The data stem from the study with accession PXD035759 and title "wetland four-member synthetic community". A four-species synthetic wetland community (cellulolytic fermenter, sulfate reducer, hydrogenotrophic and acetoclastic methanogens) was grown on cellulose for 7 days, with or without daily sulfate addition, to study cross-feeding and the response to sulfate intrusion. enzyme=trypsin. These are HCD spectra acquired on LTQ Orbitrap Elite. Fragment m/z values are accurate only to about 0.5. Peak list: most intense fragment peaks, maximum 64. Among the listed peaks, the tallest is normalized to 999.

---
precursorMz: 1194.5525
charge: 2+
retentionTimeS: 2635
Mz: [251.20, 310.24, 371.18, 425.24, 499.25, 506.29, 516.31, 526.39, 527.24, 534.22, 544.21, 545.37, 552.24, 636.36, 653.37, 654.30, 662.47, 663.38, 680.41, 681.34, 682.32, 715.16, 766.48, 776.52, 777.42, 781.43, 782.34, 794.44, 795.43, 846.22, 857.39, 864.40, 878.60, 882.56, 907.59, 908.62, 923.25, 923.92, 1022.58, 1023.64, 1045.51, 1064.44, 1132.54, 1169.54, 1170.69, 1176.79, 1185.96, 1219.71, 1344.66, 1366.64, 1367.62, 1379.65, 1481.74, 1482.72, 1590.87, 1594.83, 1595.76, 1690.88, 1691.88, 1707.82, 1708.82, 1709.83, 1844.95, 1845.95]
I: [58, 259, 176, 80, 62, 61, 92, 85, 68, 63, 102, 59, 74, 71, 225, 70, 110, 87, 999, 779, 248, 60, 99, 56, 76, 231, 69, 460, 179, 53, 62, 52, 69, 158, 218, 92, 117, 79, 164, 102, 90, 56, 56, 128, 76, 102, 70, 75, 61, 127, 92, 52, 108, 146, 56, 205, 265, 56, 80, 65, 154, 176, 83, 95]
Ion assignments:
310.24,y2
425.24,y3
526.39,y4
680.41,y6
781.43,y7
882.56,y8
1045.51,y9
1132.54,y10
1219.71,y11
1366.64,y12
1481.74,y13
1594.83,y14
1707.82,y15
1844.95,y16
544.21,b6
794.44,b8
907.59,b9
1022.58,b10
1169.54,b11
1708.82,b16
662.47,y6-H2O
864.40,y8-H2O
776.52,b8-H2O
777.42,b8-NH3
1590.87,b15-NH3
1691.88,b16-NH3
516.31,a6
653.37,a7
766.48,a8
923.25,y16 2+ or b18-H2O 2+
782.34,y7 13C
795.43,b8 13C
908.62,b9 13C
1023.64,b10 13C
1170.69,b11 13C
1367.62,y12 13C
1709.83,b16 13C
1845.95,y16 13C
Top candidate: ASGDNVHIIDFSSYTTPGTDYK (confidence 99%)
Modifications: none
Molecular formula: C105H154N26O38
Mass error: -0.5 ppm
Intensity explained: 65%
Bond coverage: 14 of 21
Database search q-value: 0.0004
Source protein: Glucanase (Ccel_0732, B8I7V4)
Location: 266-287